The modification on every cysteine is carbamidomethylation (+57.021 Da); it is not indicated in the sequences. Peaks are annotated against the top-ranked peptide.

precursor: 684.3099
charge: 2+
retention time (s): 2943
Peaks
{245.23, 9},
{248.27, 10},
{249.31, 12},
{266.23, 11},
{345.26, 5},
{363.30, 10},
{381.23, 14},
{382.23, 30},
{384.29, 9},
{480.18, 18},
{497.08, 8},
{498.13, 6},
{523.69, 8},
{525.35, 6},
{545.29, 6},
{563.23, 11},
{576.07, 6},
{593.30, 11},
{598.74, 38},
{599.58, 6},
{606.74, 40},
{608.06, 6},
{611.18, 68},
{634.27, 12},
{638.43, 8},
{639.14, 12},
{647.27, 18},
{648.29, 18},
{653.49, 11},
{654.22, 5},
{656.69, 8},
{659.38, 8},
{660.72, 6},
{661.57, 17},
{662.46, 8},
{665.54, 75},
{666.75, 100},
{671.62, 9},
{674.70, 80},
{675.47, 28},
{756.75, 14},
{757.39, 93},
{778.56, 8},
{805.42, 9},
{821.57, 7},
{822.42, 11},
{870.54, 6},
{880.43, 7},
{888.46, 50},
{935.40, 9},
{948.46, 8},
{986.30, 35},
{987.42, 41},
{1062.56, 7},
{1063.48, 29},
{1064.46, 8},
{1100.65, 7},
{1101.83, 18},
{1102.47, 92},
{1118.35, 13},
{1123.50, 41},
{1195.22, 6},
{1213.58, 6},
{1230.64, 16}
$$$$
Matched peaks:
ion	m/z
y3 +SNR(+6.02)	382.23
y4 +D	497.08
y6 +PY	757.39
y7 +M	888.46
y8 +V	987.42
y9 +D	1102.47
y10 +Q	1230.64
b2 +HQ	266.23
b3 +D	381.23
b4 +V	480.18
b5 +M	611.18
b8 +PYD	986.30
y7-H2O	870.54
y10-NH3	1213.58
b2-H2O	248.27
b3-H2O	363.30
b5-H2O	593.30
Best hit: HQDVMPYDSNR(+6.02) [99%]
PTMs: a heavy SILAC label on R11 | Calculated monoisotopic mass: 1366.6031 Da | Intensity explained: 39% | Bond coverage: 7 of 10 | Observed mass: 1366.605 Da | Residues whose order the peaks leave open: P6-Y7, S9-R11

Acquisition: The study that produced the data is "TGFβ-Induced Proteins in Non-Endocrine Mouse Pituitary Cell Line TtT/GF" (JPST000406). Taxonomy: Mus musculus. Sample conditions: strain: TtT/GF; material: cultured cells; silac mix: vehicle (light) and TGFβ (heavy); fraction: fraction 6. Digestion enzyme: trypsin. Instrument of acquisition: LTQ Orbitrap. Fragment m/z values are accurate only to about 0.5.